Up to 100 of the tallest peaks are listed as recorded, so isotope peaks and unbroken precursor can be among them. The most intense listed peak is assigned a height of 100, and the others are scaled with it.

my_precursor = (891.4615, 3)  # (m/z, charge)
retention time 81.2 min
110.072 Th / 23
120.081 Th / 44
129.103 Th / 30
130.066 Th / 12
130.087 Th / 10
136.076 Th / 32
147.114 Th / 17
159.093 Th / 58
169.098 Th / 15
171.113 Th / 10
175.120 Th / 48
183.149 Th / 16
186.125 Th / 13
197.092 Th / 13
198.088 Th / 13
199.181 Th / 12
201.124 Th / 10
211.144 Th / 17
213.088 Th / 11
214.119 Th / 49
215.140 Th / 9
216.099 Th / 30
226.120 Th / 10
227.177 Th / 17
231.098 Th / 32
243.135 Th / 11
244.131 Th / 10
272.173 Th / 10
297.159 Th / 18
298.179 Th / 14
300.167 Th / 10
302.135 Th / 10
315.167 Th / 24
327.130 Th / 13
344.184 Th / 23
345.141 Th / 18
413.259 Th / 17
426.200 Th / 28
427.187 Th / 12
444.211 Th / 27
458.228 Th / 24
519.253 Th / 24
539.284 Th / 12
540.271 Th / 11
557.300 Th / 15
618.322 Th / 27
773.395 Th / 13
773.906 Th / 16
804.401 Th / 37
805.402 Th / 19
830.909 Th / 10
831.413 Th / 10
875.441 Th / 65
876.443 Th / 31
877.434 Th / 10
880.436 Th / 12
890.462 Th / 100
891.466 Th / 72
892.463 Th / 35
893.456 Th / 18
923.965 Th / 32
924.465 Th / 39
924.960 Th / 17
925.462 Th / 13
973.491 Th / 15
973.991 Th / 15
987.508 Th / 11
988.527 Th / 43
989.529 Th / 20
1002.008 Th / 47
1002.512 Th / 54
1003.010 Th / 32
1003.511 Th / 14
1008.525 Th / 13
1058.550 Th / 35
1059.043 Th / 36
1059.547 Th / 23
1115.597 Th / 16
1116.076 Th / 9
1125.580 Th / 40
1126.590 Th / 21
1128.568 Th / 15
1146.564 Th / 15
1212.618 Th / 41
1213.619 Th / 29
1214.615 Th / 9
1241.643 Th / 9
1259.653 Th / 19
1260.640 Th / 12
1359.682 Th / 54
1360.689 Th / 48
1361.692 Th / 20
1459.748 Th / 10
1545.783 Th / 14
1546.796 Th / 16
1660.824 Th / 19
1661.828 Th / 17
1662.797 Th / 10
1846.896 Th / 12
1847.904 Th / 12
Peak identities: [(175.12, "y1"), (519.25, "y4"), (618.32, "y5"), (804.40, "y6"), (875.44, "y7"), (988.53, "y8"), (1125.58, "y9"), (1212.62, "y10"), (1359.68, "y11"), (1545.78, "y13"), (773.40, "y13++"), (1660.82, "y14"), (830.91, "y14++"), (880.44, "y15++"), (1846.90, "y16"), (923.97, "y16++"), (973.49, "y17++"), (1002.01, "y18++"), (1058.55, "y19++"), (214.12, "b2"), (315.17, "b3"), (444.21, "b4"), (557.30, "b5"), (197.09, "b2-NH3"), (297.16, "b3-H2O"), (426.20, "b4-H2O"), (427.19, "b4-NH3"), (539.28, "b5-H2O"), (540.27, "b5-NH3"), (186.13, "a2"), (891.47, "p+++"), (171.11, "internal LG"), (198.09, "internal NT-H2O"), (199.18, "internal IL-CO"), (213.09, "internal TE-H2O"), (215.14, "internal EI-CO"), (216.10, "internal NT"), (226.12, "internal GVS-H2O"), (227.18, "internal IL"), (231.10, "internal TE"), (243.14, "internal EI"), (244.13, "internal GVS"), (302.14, "internal SVD"), (327.13, "internal NTE-H2O"), (344.18, "internal TEI"), (345.14, "internal NTE"), (458.23, "internal NTEI"), (110.07, "immonium H"), (120.08, "immonium F"), (159.09, "immonium W"), (805.40, "y6 13C"), (831.41, "y14++ 13C"), (876.44, "y7 13C"), (924.47, "y16++ 13C"), (924.96, "y16++ 13C2"), (925.46, "y16++ 13C3"), (973.99, "y17++ 13C"), (989.53, "y8 13C"), (1002.51, "y18++ 13C"), (1003.01, "y18++ 13C2"), (1003.51, "y18++ 13C3"), (1059.04, "y19++ 13C"), (1059.55, "y19++ 13C2"), (1126.59, "y9 13C"), (1213.62, "y10 13C"), (1214.62, "y10 13C2"), (1360.69, "y11 13C"), (1361.69, "y11 13C2"), (1546.80, "y13 13C"), (1661.83, "y14 13C"), (1847.90, "y16 13C")]
Best candidate: VNTEILGVSVDSVFSHLAWVQTDR, 0.99
Modified residues: none | Backbone bonds with an ion: 19 of 23 | Measured neutral mass: 2671.363 Da | Residues whose order the peaks leave open: V1-N2, S12-V13, Q21-D23

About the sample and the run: The digesting enzyme was trypsin. Fragmentation technique: HCD.